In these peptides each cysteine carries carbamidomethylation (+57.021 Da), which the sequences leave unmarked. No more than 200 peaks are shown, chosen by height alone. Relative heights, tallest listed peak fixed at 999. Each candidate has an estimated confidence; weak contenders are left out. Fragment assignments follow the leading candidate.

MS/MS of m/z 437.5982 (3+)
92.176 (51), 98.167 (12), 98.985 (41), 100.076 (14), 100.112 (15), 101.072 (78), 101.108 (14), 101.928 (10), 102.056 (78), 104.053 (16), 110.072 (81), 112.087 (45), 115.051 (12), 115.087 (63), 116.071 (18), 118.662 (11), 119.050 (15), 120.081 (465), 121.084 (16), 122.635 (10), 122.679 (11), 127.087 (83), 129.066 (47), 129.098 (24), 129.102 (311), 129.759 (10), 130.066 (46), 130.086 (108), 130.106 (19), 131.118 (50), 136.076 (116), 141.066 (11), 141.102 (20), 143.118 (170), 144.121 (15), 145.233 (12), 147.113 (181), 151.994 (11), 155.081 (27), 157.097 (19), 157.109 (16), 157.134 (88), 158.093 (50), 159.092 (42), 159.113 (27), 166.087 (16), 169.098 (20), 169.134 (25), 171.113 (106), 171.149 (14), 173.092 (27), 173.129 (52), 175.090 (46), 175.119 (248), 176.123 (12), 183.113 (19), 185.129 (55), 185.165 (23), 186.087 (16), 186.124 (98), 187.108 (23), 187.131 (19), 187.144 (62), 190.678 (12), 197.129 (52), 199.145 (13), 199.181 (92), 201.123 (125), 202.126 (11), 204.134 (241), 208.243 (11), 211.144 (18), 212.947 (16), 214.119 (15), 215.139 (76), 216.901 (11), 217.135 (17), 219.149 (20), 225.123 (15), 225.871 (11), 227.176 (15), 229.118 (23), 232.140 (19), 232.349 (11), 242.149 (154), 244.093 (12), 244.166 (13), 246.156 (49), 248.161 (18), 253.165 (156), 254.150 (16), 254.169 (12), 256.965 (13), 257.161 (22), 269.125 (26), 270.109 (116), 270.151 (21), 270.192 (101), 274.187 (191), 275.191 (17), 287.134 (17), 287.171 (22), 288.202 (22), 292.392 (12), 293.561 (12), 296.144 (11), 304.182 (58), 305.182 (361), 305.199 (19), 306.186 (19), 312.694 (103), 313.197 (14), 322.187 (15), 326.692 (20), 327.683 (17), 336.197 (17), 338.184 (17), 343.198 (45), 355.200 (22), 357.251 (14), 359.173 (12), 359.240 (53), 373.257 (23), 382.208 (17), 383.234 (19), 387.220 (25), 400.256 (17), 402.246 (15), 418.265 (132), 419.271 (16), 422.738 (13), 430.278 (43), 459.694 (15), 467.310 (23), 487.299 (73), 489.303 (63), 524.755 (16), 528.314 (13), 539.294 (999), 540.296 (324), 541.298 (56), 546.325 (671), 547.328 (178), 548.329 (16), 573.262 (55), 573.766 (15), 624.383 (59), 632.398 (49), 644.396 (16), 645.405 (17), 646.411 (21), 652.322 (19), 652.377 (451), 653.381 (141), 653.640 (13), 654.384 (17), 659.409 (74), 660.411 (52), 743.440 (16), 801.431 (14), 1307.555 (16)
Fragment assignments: y(1) +K 147.113 | y(2) +G 204.134 | y(3) +T 305.182 | y(4) +L 418.265 | y(5) +A 489.303 | y(6) +G 546.325 | y(7) +L 659.409 | b(2) +LR 270.192 | b(5) +PGD 539.294 | b(5)^2 270.151 | b(6) +I 652.377 | b(6)^2 326.692 | b(7)^2 +L 383.234 | y(1)-H2O 129.102 | y(1)-NH3 130.086 | y(2)-H2O 186.124 | y(2)-NH3 187.108 | y(3)-H2O 287.171 | y(4)-H2O 400.256 | y(4)-NH3^2 201.123 | y(6)-H2O 528.314 | b(2)-NH3 253.165 | b(2)-NH3^2 127.087 | b(3)-H2O^2 175.119 | a(6) 624.383 | int(GA-CO) 101.072 | int(GA) 129.066 | int(LG-CO) 143.118 | int(PG) 155.081 | int(AL-CO) 157.134 | int(LG) 171.113 | int(AL) 185.129 | int(LT-CO) 187.144 | int(LT-H2O) 197.129 | int(IL-CO) 199.181 | int(LT) 215.139 | int(IL) 227.176 | int(DI) 229.118 | int(LGA) 242.149 | int(PGD) 270.109 | int(GALT) 343.198 | immonium K 101.108 | immonium R-NH3 112.087 | int(LG-CO) 13C 144.121 | b(2)-NH3 13C 254.169 | y(3) 13C 306.186 | y(4) 13C 419.271 | b(5) 13C 540.296 | b(5) 13C2 541.298 | y(6) 13C 547.328 | y(6) 13C2 548.329 | b(6) 13C 653.381 | b(6) 13C2 654.384 | y(7) 13C 660.411
Candidates, best first:
* LRPGDILGALTGK, 99%
Formula: C58H103N17O17
Intensity explained: 68%
Bonds covered: 9 of 12
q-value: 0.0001
Source protein: ATP-independent RNA helicase (DEAD/DEAH box helicase) (dbpA, B6EQC8)
Organism: Aliivibrio salmonicida
Observed mass: 1309.773 Da
Order taken from the database: L1-R2, P3-D5

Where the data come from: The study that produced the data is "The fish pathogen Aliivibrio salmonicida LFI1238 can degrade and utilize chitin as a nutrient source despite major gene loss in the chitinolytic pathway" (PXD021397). The sample originates from Aliivibrio salmonicida LFI1238. Conditions of this sample: strain: LFI1238; medium: minimal medium with 1% beta-chitin as sole carbon source; time: mid-exponential phase. The peptides result from digestion with trypsin. Instrument = Q Exactive; fragmentation = HCD.